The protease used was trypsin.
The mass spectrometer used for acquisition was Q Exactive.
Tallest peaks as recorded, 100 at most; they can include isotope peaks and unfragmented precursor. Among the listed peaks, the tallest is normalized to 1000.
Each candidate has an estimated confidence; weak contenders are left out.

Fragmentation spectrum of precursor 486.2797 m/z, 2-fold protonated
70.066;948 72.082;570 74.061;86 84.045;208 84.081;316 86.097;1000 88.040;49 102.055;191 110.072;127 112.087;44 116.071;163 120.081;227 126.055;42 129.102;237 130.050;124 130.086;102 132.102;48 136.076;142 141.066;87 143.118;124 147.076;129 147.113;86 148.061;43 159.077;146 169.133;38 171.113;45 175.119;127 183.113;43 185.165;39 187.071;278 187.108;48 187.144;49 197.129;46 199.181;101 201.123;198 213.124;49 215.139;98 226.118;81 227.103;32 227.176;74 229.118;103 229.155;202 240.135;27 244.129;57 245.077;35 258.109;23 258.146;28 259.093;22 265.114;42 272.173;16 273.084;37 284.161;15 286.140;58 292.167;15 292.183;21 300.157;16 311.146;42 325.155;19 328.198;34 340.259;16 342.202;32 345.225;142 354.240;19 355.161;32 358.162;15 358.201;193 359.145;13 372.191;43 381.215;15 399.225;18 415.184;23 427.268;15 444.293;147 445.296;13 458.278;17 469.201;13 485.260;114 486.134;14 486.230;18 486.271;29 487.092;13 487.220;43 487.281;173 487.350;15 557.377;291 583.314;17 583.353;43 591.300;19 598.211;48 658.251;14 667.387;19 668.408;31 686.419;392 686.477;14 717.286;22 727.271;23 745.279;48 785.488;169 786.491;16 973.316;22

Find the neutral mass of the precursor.
It comes to 970.545 Da, via (m/z − 1.00728) × 2.

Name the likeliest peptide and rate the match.
#1 GEVELVGLR - 0.99

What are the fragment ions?
72.082 imm V | 84.045 imm E-H2O | 86.097 imm L/I | 102.055 imm E | 112.087 imm R-NH3 | 159.077 a2 | 175.119 y1 | 187.071 b2 | 258.146 a3 | 286.140 b3 | 328.198 y3-NH3 | 342.202 internal VEL | 345.225 y3 | 358.162 internal EVE | 399.225 internal ELVG | 415.184 b4 | 427.268 y4-NH3 | 444.293 y4 | 445.296 y4 iso1 | 557.377 y5 | 668.408 y6-H2O | 686.419 y6 | 785.488 y7 | 786.491 y7 iso1

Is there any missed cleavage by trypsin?
Count: 0.

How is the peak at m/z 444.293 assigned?
m/z 444.293 = y4; the last 4 residues (VGLR), charge 1+.

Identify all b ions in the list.
b2, b3 and b4.

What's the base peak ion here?
The peak at m/z 86.097 comes from imm L/I, that is, the immonium ion of leucine or isoleucine.